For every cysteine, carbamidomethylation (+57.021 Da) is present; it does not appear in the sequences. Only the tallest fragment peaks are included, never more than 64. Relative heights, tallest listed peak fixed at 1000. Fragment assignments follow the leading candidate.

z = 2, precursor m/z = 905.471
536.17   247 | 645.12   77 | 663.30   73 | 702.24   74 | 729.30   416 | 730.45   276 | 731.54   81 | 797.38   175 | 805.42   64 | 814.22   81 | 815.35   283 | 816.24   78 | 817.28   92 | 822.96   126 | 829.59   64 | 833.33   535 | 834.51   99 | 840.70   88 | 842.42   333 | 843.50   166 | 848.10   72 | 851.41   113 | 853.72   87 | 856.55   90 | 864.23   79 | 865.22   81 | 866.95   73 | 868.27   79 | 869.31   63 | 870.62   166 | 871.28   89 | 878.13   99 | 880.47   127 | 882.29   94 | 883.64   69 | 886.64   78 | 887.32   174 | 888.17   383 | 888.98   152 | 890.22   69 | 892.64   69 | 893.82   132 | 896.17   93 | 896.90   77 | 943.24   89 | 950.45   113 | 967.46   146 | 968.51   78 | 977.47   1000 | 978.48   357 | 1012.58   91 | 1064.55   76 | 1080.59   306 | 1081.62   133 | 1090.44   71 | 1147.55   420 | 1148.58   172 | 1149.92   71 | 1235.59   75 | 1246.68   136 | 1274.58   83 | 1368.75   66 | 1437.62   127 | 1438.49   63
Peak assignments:
mz,ion
880.47,y8
977.47,y9 +P
1090.44,y10 +L
1147.55,y11 +G
1246.68,y12 +V
848.10,y16^2+
663.30,b6
833.33,b8 +GL
1274.58,b13
1437.62,b14 +Y
645.12,b6-H2O
702.24,b7-H2O
815.35,b8-H2O
805.42,a8
536.17,y4 or a5
816.24,b8-H2O M+1
834.51,b8 M+1
978.48,y9 M+1
1148.58,y11 M+1
1438.49,b14 M+1
Best hit: DITSFVGLPTGSVYPTR
Confidence in the match: confident, 99%
Modified residues: none | Elemental formula: C82H128N20O26 | Monoisotopic mass: 1808.9309 Da | Explained intensity: 43% | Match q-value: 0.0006 | Neutral mass: 1808.927 Da | Stretches of unproven order: I2-F5, T10-V13, P15-R17

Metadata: enzyme=trypsin. These are CID spectra. Fragment tolerance: 0.5 m/z.